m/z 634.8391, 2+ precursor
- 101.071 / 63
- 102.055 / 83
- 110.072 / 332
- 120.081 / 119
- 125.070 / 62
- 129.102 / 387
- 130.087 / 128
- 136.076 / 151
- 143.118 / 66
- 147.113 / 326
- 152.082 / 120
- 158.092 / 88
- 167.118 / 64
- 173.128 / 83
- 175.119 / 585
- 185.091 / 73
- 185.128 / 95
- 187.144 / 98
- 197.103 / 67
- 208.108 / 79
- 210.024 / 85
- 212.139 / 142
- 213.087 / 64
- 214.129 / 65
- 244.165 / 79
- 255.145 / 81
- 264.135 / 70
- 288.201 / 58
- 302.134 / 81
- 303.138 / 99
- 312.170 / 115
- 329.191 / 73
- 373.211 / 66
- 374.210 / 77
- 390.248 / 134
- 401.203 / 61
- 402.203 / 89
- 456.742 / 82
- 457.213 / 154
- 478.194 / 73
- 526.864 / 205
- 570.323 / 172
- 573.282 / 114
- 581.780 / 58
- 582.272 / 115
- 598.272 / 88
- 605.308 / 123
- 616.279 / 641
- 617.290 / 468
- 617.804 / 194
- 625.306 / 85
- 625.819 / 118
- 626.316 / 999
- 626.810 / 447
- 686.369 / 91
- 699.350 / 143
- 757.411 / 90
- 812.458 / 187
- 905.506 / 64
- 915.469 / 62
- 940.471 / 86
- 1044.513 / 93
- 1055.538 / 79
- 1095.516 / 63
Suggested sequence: GRQDLEIQGPR
ID confidence: confident, 99%
PTMs: none | Explained intensity: 33% | Backbone bonds with an ion: 5 of 10 | Organism: Mus musculus | Order not shown by the fragments: G1-R2, Q3-D4, L5-E6, I7-Q8, G9-P10
Peaks accounted for: 175.119 -> y1 | 329.191 -> y3 | 570.323 -> y5 | 812.458 -> y7 | 1055.538 -> y9 | 214.129 -> b2 | 457.213 -> b4 | 699.350 -> b6 | 940.471 -> b8 | 158.092 -> y1-NH3 | 255.145 -> y2-NH3 | 312.170 -> y3-NH3 | 197.103 -> b2-NH3 | 625.819 -> p-H2O²⁺ | 626.316 -> p-NH3²⁺ | 101.071 -> Imm-Q | 102.055 -> Imm-E

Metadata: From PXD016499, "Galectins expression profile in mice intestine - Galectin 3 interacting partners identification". Species sampled: Mus musculus. The sample: strain: C57BL/6; material: jejunum enterocytes. Enzymatic digestion was performed using trypsin. The technique used to fragment the peptides was HCD.